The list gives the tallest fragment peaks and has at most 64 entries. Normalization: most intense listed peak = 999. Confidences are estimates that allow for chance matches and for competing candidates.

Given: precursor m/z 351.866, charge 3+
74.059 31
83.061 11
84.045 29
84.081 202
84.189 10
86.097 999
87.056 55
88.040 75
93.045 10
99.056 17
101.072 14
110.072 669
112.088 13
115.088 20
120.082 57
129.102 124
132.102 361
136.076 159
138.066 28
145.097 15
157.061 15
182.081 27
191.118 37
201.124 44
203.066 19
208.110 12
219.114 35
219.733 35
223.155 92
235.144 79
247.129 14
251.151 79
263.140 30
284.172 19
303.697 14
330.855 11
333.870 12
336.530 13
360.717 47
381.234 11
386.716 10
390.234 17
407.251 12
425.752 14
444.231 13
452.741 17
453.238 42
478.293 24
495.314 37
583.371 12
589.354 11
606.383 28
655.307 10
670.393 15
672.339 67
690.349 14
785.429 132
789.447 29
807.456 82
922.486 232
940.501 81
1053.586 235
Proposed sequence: HLRAKNSDL
Posterior probability: 99%
Mods: none; Chemical formula: C44H76N16O14; Calculated mass: 1052.5727 Da; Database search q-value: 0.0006; Taxon: Homo sapiens; Residues whose order the peaks leave open: H1-L2
Matched peaks: Imm-K-NH3 84.08 | Imm-L/I 86.10 | Imm-N 87.06 | Imm-D 88.04 | Imm-H 110.07 | Imm-R-NH3 112.09 | y1 132.10 | SD internal 203.07 | a2 223.16 | y2 247.13 | b2 251.15 | b5 2+ 303.70 | b6 2+ 360.72 | b3 407.25 | b8-H2O 2+ 452.74 | b8-NH3 2+ 453.24 | b4 478.29 | b5-NH3 589.35 | b5 606.38 | y7-H2O 785.43 | b7-H2O 789.45 | b7 807.46 | b8 922.49 | precursor 1053.59

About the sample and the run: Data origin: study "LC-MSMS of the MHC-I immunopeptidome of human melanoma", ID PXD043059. The biological source of the sample is Homo sapiens. Recorded for this sample: extract: MHC class I immunoprecipitated peptides. Measurement was carried out with no protease digestion. The instrument was orbitrap.